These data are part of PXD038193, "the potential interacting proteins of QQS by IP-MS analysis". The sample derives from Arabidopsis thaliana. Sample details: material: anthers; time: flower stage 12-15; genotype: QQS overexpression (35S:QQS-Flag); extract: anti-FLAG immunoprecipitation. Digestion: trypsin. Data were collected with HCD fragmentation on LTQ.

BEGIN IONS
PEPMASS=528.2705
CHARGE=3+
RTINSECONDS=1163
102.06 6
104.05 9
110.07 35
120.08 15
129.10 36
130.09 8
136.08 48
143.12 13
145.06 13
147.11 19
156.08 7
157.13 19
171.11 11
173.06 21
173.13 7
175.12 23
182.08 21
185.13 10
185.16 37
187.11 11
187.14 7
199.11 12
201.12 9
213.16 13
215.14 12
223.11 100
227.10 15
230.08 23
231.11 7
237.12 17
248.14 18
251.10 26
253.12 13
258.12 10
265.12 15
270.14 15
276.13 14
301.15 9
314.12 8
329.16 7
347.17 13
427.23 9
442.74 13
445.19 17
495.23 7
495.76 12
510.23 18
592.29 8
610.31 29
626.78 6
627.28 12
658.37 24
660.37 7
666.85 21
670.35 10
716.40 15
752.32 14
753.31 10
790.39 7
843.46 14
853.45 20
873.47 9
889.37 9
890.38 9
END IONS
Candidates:
#1 SYLSAAHHAELVER (0.90)
Modifications: none
Molecular formula: C69H107N21O22
Calculated mass: 1581.7900 Da
Cleavages seen: 6 of 13
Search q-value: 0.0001
Precursor neutral mass: 1581.790 Da
Residues whose order the peaks leave open: S1-Y2, S4-A6, A9-E13
Fragment matches:
175.12 y1
716.40 y6
853.45 y7
427.23 y7++
495.76 y8++
610.31 y11++
666.85 y12++
251.10 b2
223.11 a2
102.06 Imm-E
110.07 Imm-H
136.08 Imm-Y